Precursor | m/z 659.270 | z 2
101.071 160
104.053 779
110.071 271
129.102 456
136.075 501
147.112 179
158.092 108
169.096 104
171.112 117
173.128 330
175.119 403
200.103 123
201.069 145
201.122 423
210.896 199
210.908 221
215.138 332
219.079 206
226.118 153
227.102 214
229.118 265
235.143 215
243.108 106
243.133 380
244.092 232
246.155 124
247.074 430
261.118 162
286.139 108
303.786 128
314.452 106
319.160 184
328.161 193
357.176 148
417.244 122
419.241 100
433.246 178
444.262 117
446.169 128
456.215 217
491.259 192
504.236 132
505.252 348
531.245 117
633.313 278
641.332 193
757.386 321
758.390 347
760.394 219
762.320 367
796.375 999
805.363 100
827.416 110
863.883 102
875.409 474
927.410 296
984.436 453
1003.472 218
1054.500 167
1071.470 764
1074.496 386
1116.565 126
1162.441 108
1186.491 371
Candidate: MDSGMYQC[+57.0215]VAR, 99%
Modifications: carbamidomethylation on C8
Chemical formula: C52H84N16O18S3
Bonds covered: 9 of 10
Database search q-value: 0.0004
Observed mass: 1316.525 Da
Residues the ladder does not order: C8-V9
Assigned peaks: 101.071 imm. Q; 104.053 imm. M; 136.075 imm. Y; 158.092 y(1)-NH3; 175.119 y(1); 219.079 a(2); 246.155 y(2); 247.074 b(2); 505.252 y(4); 633.313 y(5); 796.375 y(6); 927.410 y(7); 984.436 y(8); 1071.470 y(9); 1186.491 y(10)

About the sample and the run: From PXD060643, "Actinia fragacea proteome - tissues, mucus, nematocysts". Biological source: Actinia fragacea. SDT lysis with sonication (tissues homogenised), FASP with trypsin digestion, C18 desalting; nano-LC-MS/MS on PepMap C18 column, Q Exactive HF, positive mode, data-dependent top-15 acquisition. Sample conditions: extract: SDT buffer protein extract, trypsin digest. enzyme=trypsin. These are HCD spectra acquired on Q Exactive HF.